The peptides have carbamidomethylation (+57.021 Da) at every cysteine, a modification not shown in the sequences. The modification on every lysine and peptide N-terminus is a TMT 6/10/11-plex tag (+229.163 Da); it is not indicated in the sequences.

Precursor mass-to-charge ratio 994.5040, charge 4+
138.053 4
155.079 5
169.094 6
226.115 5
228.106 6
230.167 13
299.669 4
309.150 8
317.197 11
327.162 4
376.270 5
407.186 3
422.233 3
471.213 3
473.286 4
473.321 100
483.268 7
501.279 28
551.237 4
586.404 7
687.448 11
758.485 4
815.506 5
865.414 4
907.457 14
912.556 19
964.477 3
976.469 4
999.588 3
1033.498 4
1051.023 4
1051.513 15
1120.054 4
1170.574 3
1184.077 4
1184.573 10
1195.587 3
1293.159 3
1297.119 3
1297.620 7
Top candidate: SPSPPPDGSPAATPEIRVN[Deamidated]HEPEPASGASPGATIPK
Certainty: low, 40%
Precursor neutral mass: 3973.987 Da
Peak assignments: int PG 155.079, int PA 169.094, int PGA 226.115, cleaved tag 230.167, b1 317.197, int SPAA 327.162, y1 376.270, int PPPD 407.186, int PASGAS 471.213, a3 473.286, y2 473.321, b3-H2O 483.268, b3 501.279, int PPPDGS 551.237, y3 586.404, y4 687.448, y5 758.485, y6 815.506, b7 907.457, y7 912.556, b8 964.477, y8 999.588, b9-H2O 1033.498, b19^2 1051.023, b9 1051.513, b21^2 1184.077, b23^2 1297.119, b23^2 isotope 1297.620

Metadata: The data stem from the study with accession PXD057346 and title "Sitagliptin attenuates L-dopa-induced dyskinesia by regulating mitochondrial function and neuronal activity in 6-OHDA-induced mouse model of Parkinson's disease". Sampled organism(s): Mus musculus. For digestion, trypsin was used. Tandem mass spectra were obtained on Orbitrap Exploris 240 by means of HCD fragmentation.